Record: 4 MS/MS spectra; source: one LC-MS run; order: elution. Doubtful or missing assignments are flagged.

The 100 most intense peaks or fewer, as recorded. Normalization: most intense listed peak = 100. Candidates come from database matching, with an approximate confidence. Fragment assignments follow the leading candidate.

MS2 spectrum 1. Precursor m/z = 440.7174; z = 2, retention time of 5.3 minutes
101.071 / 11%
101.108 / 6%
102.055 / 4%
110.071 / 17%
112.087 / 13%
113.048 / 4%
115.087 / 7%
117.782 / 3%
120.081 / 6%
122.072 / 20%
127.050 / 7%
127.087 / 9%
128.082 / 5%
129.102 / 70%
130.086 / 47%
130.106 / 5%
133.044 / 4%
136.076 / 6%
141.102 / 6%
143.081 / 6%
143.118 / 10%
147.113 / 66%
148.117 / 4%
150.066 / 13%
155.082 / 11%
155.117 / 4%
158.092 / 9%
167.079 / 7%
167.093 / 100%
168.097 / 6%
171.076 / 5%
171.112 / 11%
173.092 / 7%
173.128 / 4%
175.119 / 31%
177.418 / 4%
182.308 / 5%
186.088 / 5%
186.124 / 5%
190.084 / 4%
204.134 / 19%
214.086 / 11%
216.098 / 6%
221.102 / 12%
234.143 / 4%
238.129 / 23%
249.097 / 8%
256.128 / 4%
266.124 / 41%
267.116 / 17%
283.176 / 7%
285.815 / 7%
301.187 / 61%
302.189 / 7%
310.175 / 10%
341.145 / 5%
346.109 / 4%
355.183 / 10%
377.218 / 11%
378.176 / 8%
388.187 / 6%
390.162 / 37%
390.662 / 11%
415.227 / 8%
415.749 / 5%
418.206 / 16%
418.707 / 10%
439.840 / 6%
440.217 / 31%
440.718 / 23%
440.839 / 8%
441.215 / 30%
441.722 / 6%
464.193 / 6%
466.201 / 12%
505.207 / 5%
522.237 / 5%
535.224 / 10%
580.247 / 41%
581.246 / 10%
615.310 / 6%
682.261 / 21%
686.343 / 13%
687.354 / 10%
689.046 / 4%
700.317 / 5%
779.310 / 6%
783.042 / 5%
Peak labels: 147.113 (y1 +K) | 204.134 (y2 +G) | 301.187 (y3 +P) | 415.227 (y4 +N) | 615.310 (y6 +AE) | 686.343 (y7 +A) | 266.124 (b2 +H[Carbamidomethyl]A) | 466.201 (b4 +AE) | 580.247 (b5 +N) | 129.102 (y1-H2O) | 130.086 (y1-NH3) | 186.124 (y2-H2O) | 283.176 (y3-H2O) | 167.093 (a1) | 238.129 (a2) | 440.718 (precursor 2+) | 115.087 (internal AA-CO) | 127.087 (internal PG-CO) | 143.081 (internal AA) | 155.082 (internal PG) | 341.145 (internal ENP) | 101.108 (imm(K)) | 102.055 (imm(E)) | 110.071 (imm(H)) | 130.106 (y1-H2O isotope) | 148.117 (y1 isotope) | 168.097 (a1 isotope) | 302.189 (y3 isotope) | 581.246 (b5 isotope)
Hits:
#1 H[Carbamidomethyl]AAENPGK (confidence 65%)
#2 [Carbamidomethyl]-HAAENPGK (confidence 25%)
Same sequence; the site is what is uncertain.

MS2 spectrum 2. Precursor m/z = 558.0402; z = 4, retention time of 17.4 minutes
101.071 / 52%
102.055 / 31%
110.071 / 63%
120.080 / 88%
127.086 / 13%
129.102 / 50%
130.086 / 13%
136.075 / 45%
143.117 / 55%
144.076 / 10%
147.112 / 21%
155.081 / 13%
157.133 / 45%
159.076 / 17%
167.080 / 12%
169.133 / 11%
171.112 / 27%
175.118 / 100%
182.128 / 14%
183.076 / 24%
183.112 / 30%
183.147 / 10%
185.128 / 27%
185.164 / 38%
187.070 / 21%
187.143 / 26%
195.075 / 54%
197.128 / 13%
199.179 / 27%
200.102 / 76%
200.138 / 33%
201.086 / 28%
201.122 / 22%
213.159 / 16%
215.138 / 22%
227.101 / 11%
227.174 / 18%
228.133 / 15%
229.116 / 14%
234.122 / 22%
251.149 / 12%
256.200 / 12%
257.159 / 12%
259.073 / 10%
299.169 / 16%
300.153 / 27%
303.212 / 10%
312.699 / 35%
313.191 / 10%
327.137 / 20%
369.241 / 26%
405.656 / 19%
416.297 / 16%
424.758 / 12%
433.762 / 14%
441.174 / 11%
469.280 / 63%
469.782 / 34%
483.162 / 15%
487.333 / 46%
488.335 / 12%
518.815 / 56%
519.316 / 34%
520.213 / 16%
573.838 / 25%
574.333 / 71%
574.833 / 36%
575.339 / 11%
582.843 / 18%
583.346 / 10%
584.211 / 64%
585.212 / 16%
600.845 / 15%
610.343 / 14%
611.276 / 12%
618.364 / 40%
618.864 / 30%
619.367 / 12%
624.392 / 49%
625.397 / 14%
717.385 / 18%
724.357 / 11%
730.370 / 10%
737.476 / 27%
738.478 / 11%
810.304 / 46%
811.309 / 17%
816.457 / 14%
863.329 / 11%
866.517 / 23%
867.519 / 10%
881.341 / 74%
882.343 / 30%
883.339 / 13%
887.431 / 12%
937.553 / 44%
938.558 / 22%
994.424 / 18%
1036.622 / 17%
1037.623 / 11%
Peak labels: -
Hits: unassigned

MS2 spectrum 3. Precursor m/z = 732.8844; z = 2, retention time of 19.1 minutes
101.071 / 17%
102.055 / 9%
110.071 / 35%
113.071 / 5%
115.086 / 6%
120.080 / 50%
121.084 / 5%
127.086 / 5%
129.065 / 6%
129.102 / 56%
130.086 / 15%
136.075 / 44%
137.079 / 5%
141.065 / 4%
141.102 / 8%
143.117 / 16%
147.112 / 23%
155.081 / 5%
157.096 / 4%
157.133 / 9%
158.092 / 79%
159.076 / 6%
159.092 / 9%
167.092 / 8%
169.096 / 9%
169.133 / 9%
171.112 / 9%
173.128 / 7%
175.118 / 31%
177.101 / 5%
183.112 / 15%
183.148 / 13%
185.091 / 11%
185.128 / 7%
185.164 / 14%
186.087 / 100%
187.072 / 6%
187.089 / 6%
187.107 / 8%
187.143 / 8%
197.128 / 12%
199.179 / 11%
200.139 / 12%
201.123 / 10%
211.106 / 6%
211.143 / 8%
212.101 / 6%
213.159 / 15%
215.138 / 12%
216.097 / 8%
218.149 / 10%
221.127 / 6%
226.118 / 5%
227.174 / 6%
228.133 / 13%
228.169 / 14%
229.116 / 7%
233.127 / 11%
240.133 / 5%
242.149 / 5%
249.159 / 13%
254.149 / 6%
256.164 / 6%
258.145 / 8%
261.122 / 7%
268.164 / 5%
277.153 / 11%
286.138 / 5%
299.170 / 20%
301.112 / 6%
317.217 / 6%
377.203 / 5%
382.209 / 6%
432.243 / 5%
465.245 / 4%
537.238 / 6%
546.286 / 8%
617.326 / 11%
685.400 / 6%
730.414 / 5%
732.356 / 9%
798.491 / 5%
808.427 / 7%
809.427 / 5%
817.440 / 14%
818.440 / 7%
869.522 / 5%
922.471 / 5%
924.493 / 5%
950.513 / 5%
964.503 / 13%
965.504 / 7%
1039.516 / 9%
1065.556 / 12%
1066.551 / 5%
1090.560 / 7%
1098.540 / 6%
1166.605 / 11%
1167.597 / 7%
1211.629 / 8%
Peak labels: 147.112 (y1 +K) | 218.149 (y2 +A) | 317.217 (y3 +V) | 432.243 (y4 +D) | 546.286 (y5 +N) | 617.326 (y6 +A) | 730.414 (y7 +I) | 817.440 (y8 +S) | 964.503 (y9 +F) | 1065.556 (y10 +T) | 1166.605 (y11 +T) | 186.087 (b2 +[Carbamidomethyl]-GA) | 299.170 (b3 +L) | 129.102 (y1-H2O) | 130.086 (y1-NH3) | 200.139 (y2-H2O) | 201.123 (y2-NH3) | 382.209 (b4-H2O) | 158.092 (a2) | 286.138 (internal DVA) | 301.112 (internal AND) | 120.080 (imm(F)) | 121.084 (imm(F) isotope) | 187.089 (b2 isotope) | 818.440 (y8 isotope) | 965.504 (y9 isotope) | 1066.551 (y10 isotope)
Hits:
#1 [Carbamidomethyl]-GALTTFSIANDVAK (confidence 75%)

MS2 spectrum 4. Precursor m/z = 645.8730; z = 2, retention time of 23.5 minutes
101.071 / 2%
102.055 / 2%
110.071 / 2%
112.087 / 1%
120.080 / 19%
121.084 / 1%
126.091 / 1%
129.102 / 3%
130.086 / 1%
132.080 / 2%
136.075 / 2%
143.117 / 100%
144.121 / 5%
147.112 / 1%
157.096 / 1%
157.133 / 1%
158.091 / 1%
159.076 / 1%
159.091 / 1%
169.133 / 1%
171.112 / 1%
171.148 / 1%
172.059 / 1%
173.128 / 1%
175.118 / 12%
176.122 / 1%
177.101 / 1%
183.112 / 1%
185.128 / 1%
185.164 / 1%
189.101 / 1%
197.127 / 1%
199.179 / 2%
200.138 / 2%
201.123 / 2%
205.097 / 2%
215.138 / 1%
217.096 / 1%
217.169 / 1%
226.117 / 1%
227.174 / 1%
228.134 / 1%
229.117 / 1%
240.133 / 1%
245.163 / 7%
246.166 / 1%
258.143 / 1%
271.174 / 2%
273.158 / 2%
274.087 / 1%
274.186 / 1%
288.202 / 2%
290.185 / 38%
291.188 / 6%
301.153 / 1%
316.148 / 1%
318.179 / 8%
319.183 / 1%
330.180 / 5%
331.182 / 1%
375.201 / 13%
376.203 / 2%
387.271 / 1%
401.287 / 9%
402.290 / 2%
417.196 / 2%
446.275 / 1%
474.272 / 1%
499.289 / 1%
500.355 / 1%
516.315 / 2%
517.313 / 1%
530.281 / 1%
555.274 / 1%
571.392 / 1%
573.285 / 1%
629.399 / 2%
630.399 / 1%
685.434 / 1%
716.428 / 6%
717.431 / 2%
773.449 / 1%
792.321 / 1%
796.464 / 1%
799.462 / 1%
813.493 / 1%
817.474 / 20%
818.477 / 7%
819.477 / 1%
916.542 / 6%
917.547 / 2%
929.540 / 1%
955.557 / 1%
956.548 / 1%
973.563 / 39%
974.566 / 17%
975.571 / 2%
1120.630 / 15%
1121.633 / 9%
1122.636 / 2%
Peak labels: 175.118 (y1 +R) | 288.202 (y2 +I) | 401.287 (y3 +I) | 516.315 (y4 +D) | 629.399 (y5 +L) | 716.428 (y6 +S) | 817.474 (y7 +T) | 916.542 (y8 +V) | 973.563 (y9 +G) | 1120.630 (y10 +F) | 171.112 (b1 +[Carbamidomethyl]-L) | 318.179 (b2 +F) | 375.201 (b3 +G) | 474.272 (b4 +V) | 158.091 (y1-NH3) | 271.174 (y2-NH3) | 499.289 (y4-NH3) | 799.462 (y7-H2O) | 955.557 (y9-H2O) | 143.117 (a1) | 290.185 (a2) | 446.275 (a4) | 129.102 (internal GV-CO) | 157.096 (internal GV) | 173.128 (internal VT-CO) | 177.101 (internal FG-CO) | 183.112 (internal VT-H2O) | 199.179 (internal II-CO) | 201.123 (internal VT) | 205.097 (internal FG) | 227.174 (internal II) | 229.117 (internal LD) | 240.133 (internal GVT-H2O) | 258.143 (internal GVT) | 316.148 (internal SLD) | 417.196 (internal TSLD) | 112.087 (imm(R-NH3)) | 120.080 (imm(F)) | 121.084 (imm(F) isotope) | 144.121 (a1 isotope) | 176.122 (y1 isotope) | 291.188 (a2 isotope) | 319.183 (b2 isotope) | 376.203 (b3 isotope) | 402.290 (y3 isotope) | 630.399 (y5 isotope) | 717.431 (y6 isotope) | 818.477 (y7 isotope) | 819.477 (y7 2nd isotope) | 917.547 (y8 isotope) | 974.566 (y9 isotope) | 975.571 (y9 2nd isotope) | 1121.633 (y10 isotope) | 1122.636 (y10 2nd isotope)
Hits:
#1 [Carbamidomethyl]-LFGVTSLDIIR (confidence 80%)

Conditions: The protease used was trypsin. Acquisition: HCD on Q Exactive HF.